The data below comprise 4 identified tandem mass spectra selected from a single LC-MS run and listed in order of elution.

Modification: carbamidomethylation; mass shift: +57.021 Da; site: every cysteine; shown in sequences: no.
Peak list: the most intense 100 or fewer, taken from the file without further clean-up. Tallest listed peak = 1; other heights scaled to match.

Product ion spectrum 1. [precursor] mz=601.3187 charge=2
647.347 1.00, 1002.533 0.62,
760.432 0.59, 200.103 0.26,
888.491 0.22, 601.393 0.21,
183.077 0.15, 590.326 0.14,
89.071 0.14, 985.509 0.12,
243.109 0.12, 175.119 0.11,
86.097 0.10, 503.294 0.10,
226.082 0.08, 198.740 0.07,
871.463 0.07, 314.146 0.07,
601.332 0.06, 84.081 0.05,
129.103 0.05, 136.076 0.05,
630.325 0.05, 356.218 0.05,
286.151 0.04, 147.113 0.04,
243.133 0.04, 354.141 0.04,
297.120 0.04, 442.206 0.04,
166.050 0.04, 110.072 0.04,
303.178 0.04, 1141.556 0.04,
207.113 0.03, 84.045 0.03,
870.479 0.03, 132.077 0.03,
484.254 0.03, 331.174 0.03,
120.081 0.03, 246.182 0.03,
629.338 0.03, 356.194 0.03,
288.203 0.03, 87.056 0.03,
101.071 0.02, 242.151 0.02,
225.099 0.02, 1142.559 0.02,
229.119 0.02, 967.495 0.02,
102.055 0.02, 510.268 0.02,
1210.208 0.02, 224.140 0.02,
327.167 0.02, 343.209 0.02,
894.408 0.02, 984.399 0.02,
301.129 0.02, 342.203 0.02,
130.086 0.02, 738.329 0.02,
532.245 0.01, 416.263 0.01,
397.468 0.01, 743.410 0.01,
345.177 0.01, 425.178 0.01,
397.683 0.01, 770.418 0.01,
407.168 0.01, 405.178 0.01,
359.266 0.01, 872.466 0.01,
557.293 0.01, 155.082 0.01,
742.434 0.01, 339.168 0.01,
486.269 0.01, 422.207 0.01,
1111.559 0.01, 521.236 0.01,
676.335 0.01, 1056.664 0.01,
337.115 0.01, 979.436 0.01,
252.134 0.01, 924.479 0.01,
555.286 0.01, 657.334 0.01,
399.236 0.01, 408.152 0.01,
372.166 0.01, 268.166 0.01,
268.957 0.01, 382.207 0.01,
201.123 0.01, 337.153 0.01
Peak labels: 175.12 y1 +R, 303.18 y2 +Q, 416.26 y3 +L, 503.29 y4 +S, 590.33 y5 +S, 647.35 y6 +G, 760.43 y7 +L, 888.49 y8 +Q, 1002.53 y9 +N, 200.10 b2 +AQ, 314.15 b3 +N, 442.21 b4 +Q, 555.29 b5 +L, 399.24 y3-NH3, 486.27 y4-NH3, 629.34 y6-H2O, 630.33 y6-NH3, 743.41 y7-NH3, 870.48 y8-H2O, 871.46 y8-NH3, 985.51 y9-NH3, 183.08 b2-NH3, 297.12 b3-NH3, 425.18 b4-NH3, 286.15 a3, 201.12 SL internal, 242.15 QL internal, 243.11 QN internal, 345.18 LGSS internal, 356.19 NQL internal, 484.25 QNQL internal, 84.05 imm(Q-NH3), 86.10 imm(L/I), 87.06 imm(N), 101.07 imm(Q), 872.47 y8-NH3 isotope
Match: AQNQLGSSLQR [99%]
Modifications: none
Molecular formula: C48H84N18O18

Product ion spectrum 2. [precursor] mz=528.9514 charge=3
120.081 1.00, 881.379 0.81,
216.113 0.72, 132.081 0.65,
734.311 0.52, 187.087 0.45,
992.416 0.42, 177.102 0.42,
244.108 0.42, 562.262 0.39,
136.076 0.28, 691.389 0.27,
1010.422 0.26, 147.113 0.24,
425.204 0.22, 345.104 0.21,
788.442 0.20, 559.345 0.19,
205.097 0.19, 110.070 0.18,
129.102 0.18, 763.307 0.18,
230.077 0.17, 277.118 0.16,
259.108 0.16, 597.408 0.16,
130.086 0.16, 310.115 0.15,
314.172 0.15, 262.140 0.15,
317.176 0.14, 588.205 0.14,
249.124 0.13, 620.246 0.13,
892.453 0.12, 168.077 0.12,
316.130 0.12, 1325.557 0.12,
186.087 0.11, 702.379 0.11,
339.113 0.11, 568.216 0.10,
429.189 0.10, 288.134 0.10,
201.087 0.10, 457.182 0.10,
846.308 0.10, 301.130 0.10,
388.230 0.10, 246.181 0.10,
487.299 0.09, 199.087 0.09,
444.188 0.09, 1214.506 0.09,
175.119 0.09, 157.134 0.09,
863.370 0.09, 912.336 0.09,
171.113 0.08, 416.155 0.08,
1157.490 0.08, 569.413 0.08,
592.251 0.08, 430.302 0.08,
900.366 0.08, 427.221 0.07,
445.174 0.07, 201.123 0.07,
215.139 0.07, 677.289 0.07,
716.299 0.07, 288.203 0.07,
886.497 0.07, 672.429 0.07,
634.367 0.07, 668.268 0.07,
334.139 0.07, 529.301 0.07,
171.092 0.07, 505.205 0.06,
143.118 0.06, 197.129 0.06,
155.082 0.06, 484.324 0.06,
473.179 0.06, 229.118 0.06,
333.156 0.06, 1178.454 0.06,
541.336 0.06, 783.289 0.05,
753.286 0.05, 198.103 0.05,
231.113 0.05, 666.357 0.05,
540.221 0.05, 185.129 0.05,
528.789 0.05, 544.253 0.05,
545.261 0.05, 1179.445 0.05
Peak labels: 175.12 y1 +R, 388.23 y3 +VN, 487.30 y4 +V, 634.37 y5 +F, 691.39 y6 +G, 788.44 y7 +P, 427.22 b4, 171.11 a2, 120.08 imm(F)
Match: TPVEVAEAPGFVVNR [90%]
Modifications: none
Molecular formula: C71H113N19O22
Probably mixed in: GWQGFEFGDHYDK, 3+, precursor 529.23. Ions: 147.11 y1, 244.11 b2, 262.14 y2, 425.20 y3, 429.19 b4, 562.26 y4, 677.29 y5, 734.31 y6, 881.38 y7, 1010.42 y8, 1157.49 y9, 1214.51 y10

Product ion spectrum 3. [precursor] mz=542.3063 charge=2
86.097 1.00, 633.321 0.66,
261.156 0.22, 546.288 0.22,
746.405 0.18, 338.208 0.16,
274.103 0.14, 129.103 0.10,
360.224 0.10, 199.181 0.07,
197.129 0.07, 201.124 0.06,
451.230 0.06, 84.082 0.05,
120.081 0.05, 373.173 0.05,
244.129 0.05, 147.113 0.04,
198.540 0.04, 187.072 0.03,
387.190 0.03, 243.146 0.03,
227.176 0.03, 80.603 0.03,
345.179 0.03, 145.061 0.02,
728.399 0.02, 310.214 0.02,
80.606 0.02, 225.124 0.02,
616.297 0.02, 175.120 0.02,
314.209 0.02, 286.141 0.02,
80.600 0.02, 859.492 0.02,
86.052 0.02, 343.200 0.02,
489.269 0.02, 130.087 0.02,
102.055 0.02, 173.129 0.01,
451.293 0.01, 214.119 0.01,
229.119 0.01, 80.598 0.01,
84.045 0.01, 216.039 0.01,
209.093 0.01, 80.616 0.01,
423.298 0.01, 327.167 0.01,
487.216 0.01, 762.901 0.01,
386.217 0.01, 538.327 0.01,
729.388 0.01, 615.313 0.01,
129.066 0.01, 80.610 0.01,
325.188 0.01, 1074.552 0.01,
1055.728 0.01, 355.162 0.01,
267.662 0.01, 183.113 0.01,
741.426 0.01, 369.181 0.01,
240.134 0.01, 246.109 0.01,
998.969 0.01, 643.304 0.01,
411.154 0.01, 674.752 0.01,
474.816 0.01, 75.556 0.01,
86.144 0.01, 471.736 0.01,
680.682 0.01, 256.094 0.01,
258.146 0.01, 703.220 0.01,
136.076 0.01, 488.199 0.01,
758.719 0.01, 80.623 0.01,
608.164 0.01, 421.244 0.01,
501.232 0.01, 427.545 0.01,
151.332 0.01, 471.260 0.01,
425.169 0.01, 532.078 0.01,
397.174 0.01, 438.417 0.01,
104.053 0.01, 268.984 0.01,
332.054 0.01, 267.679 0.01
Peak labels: 147.11 y1 +K, 261.16 y2 +N, 360.22 y3 +V, 489.27 y4 +E, 546.29 y5 +G, 633.32 y6 +S, 746.41 y7 +L, 859.49 y8 +L, 225.12 b2 +(-17.03)-QI, 338.21 b3 +L, 451.29 b4 +L, 538.33 b5 +S, 129.10 y1-H2O, 130.09 y1-NH3, 243.15 y2-H2O, 244.13 y2-NH3, 343.20 y3-NH3, 471.26 y4-H2O, 615.31 y6-H2O, 616.30 y6-NH3, 728.40 y7-H2O, 421.24 y8-H2O^2, 84.05 a1, 197.13 a2, 310.21 a3, 423.30 a4, 145.06 SG internal, 173.13 LS-CO internal, 183.11 LS-H2O internal, 187.07 GE internal, 199.18 IL-CO internal, 201.12 LS internal, 214.12 VN internal, 227.18 IL internal, 229.12 EV internal, 240.13 LSG-H2O internal, 256.09 SGE-H2O internal, 258.15 LSG internal, 274.10 SGE internal, 286.14 GEV internal, 314.21 LLS internal, 373.17 SGEV internal, 387.19 LSGE internal, 84.08 imm(K-NH3), 86.10 imm(L/I), 102.06 imm(E)
Match: (-17.03)-QILLSGEVNK [85%] or (-17.03)-QIILSGEVNK [10%]
Modifications: cyclisation to pyroglutamate on the N-terminus
Molecular formula: C48H82N12O16

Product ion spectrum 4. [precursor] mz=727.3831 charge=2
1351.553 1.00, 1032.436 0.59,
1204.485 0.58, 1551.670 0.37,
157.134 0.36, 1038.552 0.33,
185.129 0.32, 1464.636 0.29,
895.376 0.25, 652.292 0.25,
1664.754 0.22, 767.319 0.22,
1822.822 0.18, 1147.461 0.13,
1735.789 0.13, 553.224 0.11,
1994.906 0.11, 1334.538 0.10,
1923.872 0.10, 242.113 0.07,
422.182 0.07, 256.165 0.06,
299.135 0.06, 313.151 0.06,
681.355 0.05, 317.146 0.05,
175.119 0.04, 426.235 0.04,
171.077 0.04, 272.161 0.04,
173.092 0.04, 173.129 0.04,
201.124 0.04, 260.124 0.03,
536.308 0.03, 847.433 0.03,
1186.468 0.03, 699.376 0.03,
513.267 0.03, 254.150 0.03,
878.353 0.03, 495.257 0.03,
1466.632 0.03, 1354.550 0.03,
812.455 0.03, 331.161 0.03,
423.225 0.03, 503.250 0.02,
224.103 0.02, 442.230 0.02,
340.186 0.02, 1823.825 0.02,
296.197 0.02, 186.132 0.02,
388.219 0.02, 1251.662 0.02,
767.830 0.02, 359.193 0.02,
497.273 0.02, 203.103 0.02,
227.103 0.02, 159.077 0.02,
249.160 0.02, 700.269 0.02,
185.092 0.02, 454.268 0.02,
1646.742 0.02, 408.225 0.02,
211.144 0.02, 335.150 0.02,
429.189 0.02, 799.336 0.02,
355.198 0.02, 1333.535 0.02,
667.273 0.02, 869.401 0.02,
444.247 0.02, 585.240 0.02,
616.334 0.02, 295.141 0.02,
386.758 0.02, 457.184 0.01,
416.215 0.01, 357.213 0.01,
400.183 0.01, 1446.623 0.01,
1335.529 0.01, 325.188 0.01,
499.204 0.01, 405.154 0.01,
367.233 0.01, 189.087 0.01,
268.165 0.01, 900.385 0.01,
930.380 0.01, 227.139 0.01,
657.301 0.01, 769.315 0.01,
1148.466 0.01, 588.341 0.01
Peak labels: 423.23 y3 +FEK, 536.31 y4 +L, 699.38 y5 +Y, 812.46 y6 +I, 1038.55 y8 +PE, 1251.66 y10 +NV, 203.10 b2 +TT, 317.15 b3 +N, 416.22 b4 +V, 513.27 b5 +P, 681.36 y5-H2O, 185.09 b2-H2O, 299.14 b3-H2O, 495.26 b5-H2O, 388.22 a4
Match: TTNVPEIYLFEK [90%]
Modifications: none
Molecular formula: C68H104N14O21

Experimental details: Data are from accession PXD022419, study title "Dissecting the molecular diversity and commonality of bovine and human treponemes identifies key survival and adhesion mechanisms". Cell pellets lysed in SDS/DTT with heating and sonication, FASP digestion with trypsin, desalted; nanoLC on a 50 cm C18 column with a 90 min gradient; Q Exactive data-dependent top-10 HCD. Conditions of this sample: organism: Treponema phagedenis; material: cell pellet. The digest was prepared with trypsin. Acquired on Q Exactive.